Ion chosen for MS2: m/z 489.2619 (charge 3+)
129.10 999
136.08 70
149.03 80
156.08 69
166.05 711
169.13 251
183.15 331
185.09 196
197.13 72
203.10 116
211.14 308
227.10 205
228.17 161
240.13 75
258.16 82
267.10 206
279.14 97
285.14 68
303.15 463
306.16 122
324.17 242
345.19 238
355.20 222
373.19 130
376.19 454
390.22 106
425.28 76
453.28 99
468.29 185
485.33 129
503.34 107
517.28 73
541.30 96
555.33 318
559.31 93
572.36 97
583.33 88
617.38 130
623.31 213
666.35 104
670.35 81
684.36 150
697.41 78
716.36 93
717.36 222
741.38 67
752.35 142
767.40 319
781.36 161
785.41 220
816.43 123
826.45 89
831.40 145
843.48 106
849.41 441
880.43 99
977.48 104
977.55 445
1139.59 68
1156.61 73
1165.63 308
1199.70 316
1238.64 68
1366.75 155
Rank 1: KVKFNPEKIDTM(ox)
Posterior probability: 99%
Next best: nothing close
Modified residues: oxidation on M12
Theoretical neutral mass: 1464.7647 Da
Backbone bonds with an ion: 7 of 11
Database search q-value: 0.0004
From protein: Nop domain-containing protein (nol-58, O45012)
Precursor neutral mass: 1464.764 Da
Peptide ends: one end was not made by the enzyme
Fragment assignments:
y1: 166.05
y2-64: 203.10
b2-17: 211.14
b2: 228.17
y2: 267.10
int. PEK: 355.20
int. KFN: 390.22
int. PEKI: 468.29
b4-18: 485.33
b4: 503.34
y5-64: 559.31
b5: 617.38
y5: 623.31
int. PEKIDT: 684.36
b6-17: 697.41
y6: 752.35
y7-64: 785.41
b7-17: 826.45
y7-18: 831.40
b7: 843.48
y7: 849.41

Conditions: This sample is of Caenorhabditis elegans origin. Sample conditions: strain: syp-4::ha(ie29); gfp::cosa-1(meIs8); genotype: HA-tagged SYP-4, GFP-tagged COSA-1; material: meiotic nuclei from germline; time: young adult (48 hours after L1); medium: peptone-enriched nematode growth medium with E. coli OP50; treatment: bait: anti-HA antibody (SYP-4::HA); extract: anti-HA immunoprecipitation, in-gel digestion. The proteins had been digested by chymotrypsin.